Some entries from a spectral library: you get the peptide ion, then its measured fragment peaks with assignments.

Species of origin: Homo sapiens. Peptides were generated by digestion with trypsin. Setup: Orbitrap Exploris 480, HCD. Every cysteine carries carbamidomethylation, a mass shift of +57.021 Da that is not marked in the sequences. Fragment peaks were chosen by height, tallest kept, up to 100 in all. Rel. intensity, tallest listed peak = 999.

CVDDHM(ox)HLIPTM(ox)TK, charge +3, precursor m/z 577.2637
156.077	69	?
169.098	57	?
173.075	51	?
175.119	104	?
181.097	108	?
187.091	72	?
199.108	144	?
201.124	86	?
215.085	157	?
221.104	69	?
225.099	72	?
226.119	93	?
230.151	64	y2-H2O
231.061	95	?
232.112	924	a2
244.130	83	?
248.161	256	y2
249.098	120	?
251.105	130	?
253.094	246	?
260.106	130	b2
262.140	422	?
267.111	116	?
292.167	77	?
297.152	126	y5^2
312.141	82	?
328.133	63	int. PTM(ox)-H2O
330.148	96	?
331.199	81	y3-CH4SO
346.146	76	int. PTM(ox)
368.115	134	?
377.166	103	?
379.202	134	?
380.195	61	?
395.197	84	y3
407.193	60	?
424.164	70	?
425.145	74	?
431.198	89	?
433.648	99	?
442.162	146	?
447.193	66	int. PTM(ox)T
447.648	97	?
449.695	149	?
456.161	225	b7^2
474.184	67	?
480.250	103	?
481.206	76	?
492.194	138	?
496.235	74	y4
498.706	149	?
504.192	93	?
511.286	67	?
512.705	128	b8^2
529.300	546	y5-CH4SO
550.257	73	?
559.298	180	?
567.830	121	?
569.250	57	b9^2
575.288	138	y5-H2O
588.817	73	?
589.212	66	?
590.205	56	?
593.297	999	y5
596.243	64	?
607.221	376	?
627.223	55	b5
642.380	162	y6-CH4SO
652.224	75	?
659.289	80	b11-H2O^2
671.846	75	?
701.300	72	?
703.843	218	y12-CH4SO^2
706.383	255	y6
724.335	62	?
726.841	55	y12-H2O^2
735.318	116	?
735.846	65	y12^2
736.330	140	?
752.288	55	?
765.309	80	?
772.472	65	?
774.269	62	b6
814.378	64	?
819.473	57	y7
830.301	75	?
831.310	101	?
847.323	88	b7-CH4SO
878.380	112	?
885.553	90	?
886.551	150	?
894.287	111	?
898.382	60	?
911.313	179	b7
912.328	82	?
925.427	61	?
946.366	53	?
956.531	71	y8
1024.408	64	b8
1059.438	60	?
Probability: 0.95

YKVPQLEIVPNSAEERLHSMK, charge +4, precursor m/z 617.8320
184.108	15	int. PN-CO
185.165	47	int. IV-CO
197.129	25	int. VP
198.124	11	int. PQ-CO
212.103	64	int. PN
213.160	14	int. IV
215.139	38	int. LE-CO
226.119	76	int. PQ
243.134	68	int. LE
253.161	11	?
256.166	17	?
278.154	36	y2
292.165	56	b2
294.678	18	?
299.134	27	int. PNS
308.676	32	b5^2
339.203	35	int. PQL
342.707	16	?
351.224	12	?
356.218	25	int. LEI
365.181	65	y3
391.233	62	b3
429.739	50	b7^2
450.739	17	y7^2
451.229	12	?
461.223	27	?
466.898	150	y12^3
468.245	62	int. PQLE
472.284	25	?
481.279	13	?
486.282	29	b8^2
502.254	37	?
503.753	14	?
505.316	12	?
517.755	22	?
552.264	18	?
552.763	20	?
561.270	51	?
567.310	23	?
581.329	41	int. PQLEI
588.792	11	?
594.284	39	?
594.795	34	?
612.792	11	?
615.343	14	?
626.791	31	?
635.796	37	?
642.313	14	y11-H2O^2
642.808	19	y11-NH3^2
651.317	98	y11^2
652.310	30	?
656.807	12	?
657.302	14	?
680.397	35	int. PQLEIV
682.326	14	?
690.838	91	y12-H2O^2
691.336	123	y12-NH3^2
693.361	21	y18^3
695.405	11	?
699.843	999	y12^2
723.401	26	?
724.391	11	?
729.429	52	b6
740.372	18	y13-H2O^2
745.393	20	?
749.378	150	y13^2
759.407	26	?
771.439	13	?
784.357	13	?
805.921	56	y14^2
806.421	61	y14^2 M+1
836.489	23	?
840.453	19	?
841.451	20	b7-NH3
843.468	12	?
858.472	175	b7
861.450	14	?
861.937	14	?
869.448	11	?
870.445	46	y15^2
872.490	26	?
873.482	17	?
897.443	17	?
900.470	24	y7
926.982	22	y16^2
943.558	16	a8
953.545	14	b8-H2O
954.540	19	?
971.556	165	b8
1029.515	28	y8
1034.501	52	?
1070.625	25	b9
1100.555	29	y9
1121.532	18	?
1187.587	55	y10
1189.567	14	?
1252.572	14	?
1270.586	11	?
1301.627	39	y11
1398.682	79	y12
Probability: 0.99